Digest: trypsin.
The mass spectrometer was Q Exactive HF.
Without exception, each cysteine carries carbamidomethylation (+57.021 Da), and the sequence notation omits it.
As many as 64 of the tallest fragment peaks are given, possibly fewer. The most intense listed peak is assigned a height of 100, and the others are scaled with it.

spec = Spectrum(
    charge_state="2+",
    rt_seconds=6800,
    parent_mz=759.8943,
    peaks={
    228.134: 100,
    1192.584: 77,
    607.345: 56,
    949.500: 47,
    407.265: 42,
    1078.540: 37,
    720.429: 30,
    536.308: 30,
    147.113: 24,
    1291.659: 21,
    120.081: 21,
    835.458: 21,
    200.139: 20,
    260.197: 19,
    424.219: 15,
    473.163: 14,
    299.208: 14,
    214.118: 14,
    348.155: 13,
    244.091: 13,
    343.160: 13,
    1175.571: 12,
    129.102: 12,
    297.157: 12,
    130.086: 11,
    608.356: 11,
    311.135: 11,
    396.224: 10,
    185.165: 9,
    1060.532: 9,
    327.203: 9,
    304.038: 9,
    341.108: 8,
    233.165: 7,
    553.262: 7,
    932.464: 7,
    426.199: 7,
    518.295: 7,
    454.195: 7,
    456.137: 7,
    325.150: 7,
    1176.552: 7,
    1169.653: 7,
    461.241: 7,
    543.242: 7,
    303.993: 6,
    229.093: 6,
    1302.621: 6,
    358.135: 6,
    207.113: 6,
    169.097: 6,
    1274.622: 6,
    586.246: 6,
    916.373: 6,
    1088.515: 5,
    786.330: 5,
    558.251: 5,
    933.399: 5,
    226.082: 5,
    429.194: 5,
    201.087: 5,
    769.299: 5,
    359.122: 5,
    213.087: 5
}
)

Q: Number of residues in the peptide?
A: Its length is 14 residues.

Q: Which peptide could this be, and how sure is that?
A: GGIVNENDIAEFLK (confidence 99%)

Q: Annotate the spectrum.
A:
ion	m/z
imm. F	120.08
y1-18	129.10
y1-17	130.09
y1	147.11
a3	200.14
internal AE	201.09
internal VN	214.12
internal NE-18	226.08
b3	228.13
internal NE	244.09
y2	260.20
a4	299.21
internal VNE-18	325.15
b4	327.20
internal END-18	341.11
internal VNE	343.16
internal AEF	348.16
internal NEN	358.14
internal END	359.12
y3	407.27
b5-17	424.22
internal DIAE	429.19
internal IAEF	461.24
internal NEND	473.16
y4-18	518.30
y4	536.31
b6-17	553.26
y5	607.35
y6	720.43
y7	835.46
y8-17	932.46
y8	949.50
y9-18	1060.53
y9	1078.54
y10	1192.58
y11-17	1274.62
y11	1291.66

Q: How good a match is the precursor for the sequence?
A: m/z (calc) = 759.8936; error = +1.0 ppm.

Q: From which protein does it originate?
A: 4-phosphoerythronate dehydrogenase (pdxB, A0ABN0B835), residues 235 to 248 (shared; other genes: 1).

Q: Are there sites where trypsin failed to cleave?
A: Missed cleavages: none.